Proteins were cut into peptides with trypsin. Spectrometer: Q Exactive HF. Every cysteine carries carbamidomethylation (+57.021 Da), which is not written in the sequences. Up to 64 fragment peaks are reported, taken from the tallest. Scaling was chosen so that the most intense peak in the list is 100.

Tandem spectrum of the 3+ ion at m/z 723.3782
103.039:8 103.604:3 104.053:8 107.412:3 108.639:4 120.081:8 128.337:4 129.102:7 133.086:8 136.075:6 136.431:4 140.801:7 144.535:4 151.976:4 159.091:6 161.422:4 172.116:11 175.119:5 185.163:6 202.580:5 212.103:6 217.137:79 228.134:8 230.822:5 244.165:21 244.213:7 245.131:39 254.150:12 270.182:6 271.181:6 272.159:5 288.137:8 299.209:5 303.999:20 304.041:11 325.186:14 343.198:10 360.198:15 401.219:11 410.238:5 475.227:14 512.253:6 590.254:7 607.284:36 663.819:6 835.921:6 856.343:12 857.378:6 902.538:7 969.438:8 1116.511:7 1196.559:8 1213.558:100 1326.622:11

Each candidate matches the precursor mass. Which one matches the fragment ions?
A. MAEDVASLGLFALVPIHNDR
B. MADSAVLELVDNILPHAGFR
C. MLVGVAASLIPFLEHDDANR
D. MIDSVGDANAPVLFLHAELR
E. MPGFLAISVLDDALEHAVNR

(C)
Matched fragment ions of the b and y series: 1 for A, 1 for B, 13 for C, 2 for D and 1 for E.

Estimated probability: 99%
Matched peaks:
104.05 → immonium M
120.08 → immonium F
175.12 → y(1)
217.14 → a(2)
228.13 → internal GVA
245.13 → b(2)
254.15 → internal ASL-H2O
270.18 → internal LVG
272.16 → internal ASL
343.20 → internal AASL
360.20 → y(3)
401.22 → b(4)
475.23 → y(4)
590.25 → y(5)
607.28 → y(10)^2
663.82 → y(11)^2
856.34 → y(7)
969.44 → y(8)
1116.51 → y(9)
1213.56 → y(10)
1326.62 → y(11)